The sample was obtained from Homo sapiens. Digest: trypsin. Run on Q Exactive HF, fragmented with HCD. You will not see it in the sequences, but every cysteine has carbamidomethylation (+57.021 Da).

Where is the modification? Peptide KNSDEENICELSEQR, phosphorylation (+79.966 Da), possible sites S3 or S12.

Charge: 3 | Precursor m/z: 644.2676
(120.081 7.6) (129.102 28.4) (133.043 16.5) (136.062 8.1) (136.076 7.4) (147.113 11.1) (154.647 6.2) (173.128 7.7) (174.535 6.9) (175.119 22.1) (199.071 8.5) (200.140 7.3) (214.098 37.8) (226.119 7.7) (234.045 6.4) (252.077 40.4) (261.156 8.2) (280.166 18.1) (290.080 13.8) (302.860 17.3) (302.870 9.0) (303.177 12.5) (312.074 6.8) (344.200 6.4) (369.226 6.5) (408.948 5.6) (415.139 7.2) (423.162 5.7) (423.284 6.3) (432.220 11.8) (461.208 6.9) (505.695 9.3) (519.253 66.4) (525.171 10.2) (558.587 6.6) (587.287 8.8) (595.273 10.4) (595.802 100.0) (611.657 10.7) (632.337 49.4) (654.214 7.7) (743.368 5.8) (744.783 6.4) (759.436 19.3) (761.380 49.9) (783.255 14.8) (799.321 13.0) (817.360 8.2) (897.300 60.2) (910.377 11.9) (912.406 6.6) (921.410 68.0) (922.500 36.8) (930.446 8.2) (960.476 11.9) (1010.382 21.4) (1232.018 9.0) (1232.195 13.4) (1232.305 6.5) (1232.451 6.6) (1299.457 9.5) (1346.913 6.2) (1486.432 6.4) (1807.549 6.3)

The modification resides on S3; written in full, KNS[Phospho]DEENICELSEQR. The ion evidence from y4 at 519.253, b7 at 897.300 and y7 at 921.410 matches a modified S3 and not a modification on S12.

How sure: confident
Peak annotations: y1 at 175.119, y2 at 303.177, y3 at 432.220, y4 at 519.253, y5 at 632.337, y6 at 761.380, y7 at 921.410, y7(2+) at 461.208, b4 at 525.171, b5 at 654.214, b6 at 783.255, b7 at 897.300, b8 at 1010.382, b8(2+) at 505.695, b10 at 1299.457, y6-H2O at 743.368, b2-NH3 at 226.119, b4-H3PO4(2+) at 214.098, b7-H3PO4 at 799.321, b8-H3PO4 at 912.406, internal CE at 290.080, imm(C(cam)) at 133.043